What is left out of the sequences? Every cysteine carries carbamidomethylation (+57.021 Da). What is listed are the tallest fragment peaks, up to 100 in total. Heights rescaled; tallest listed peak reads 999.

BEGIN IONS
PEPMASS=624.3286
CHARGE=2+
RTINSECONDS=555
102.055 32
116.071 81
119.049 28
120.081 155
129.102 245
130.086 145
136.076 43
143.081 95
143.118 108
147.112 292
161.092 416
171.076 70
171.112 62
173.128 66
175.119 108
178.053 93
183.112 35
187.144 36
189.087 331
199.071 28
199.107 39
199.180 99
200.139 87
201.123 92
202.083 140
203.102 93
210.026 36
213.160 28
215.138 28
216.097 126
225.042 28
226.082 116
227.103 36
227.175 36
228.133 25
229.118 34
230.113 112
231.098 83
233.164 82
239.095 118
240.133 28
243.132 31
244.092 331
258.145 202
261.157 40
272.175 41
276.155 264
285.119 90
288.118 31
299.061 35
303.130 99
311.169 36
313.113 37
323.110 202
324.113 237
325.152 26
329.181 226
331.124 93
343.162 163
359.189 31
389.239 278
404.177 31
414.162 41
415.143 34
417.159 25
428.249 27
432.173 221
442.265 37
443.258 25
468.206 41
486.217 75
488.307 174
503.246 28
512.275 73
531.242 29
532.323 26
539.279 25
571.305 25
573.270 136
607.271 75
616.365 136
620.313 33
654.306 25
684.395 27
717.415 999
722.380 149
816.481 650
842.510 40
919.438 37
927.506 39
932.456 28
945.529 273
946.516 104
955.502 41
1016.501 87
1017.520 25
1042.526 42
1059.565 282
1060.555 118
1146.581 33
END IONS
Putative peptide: TSNEVTQVIEK (confidence 0.99)
Mods: none
Molecular formula: C52H90N14O21
Precursor error: +1.7 ppm
From protein: Proliferation-associated protein A (prlA, Q1ZXG4)
Residues: 168-178
Species: Dictyostelium discoideum
Order taken from the database: T1-S2
Peak identities: 147.11 y1; 276.16 y2; 389.24 y3; 488.31 y4; 616.37 y5; 717.42 y6; 816.48 y7; 945.53 y8; 1059.57 y9; 189.09 b2; 303.13 b3; 432.17 b4; 531.24 b5; 129.10 y1-18; 130.09 y1-17; 258.15 y2-18; 927.51 y8-18; 171.08 b2-18; 285.12 b3-18; 414.16 b4-18; 415.14 b4-17; 161.09 a2; 404.18 a4; 503.25 a5; 173.13 internal-VT-28; 183.11 internal-VT-18; 200.14 internal-QV-28; 201.12 internal-VT; 202.08 internal-SN; 213.16 internal-VI; 215.14 internal-IE-28; 216.10 internal-NE-28; 226.08 internal-NE-18; 228.13 internal-QV; 229.12 internal-EV; 230.11 internal-TQ; 243.13 internal-IE; 244.09 internal-NE; 311.17 internal-VTQ-18; 313.11 internal-SNE-18; 325.15 internal-NEV-18; 329.18 internal-VTQ; 331.12 internal-SNE; 343.16 internal-NEV; 428.25 internal-VTQV; 442.27 internal-TQVI; 102.06 immonium E

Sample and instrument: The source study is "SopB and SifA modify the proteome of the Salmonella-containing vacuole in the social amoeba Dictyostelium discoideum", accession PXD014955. Species in the dataset: Dictyostelium discoideum and Salmonella enterica subsp. enterica serovar Typhimurium str. 14028S. Experimental condition: fraction: gel slice 1. Enzyme used for proteolysis: trypsin. Fragmentation was carried out by HCD, with Q Exactive as the instrument.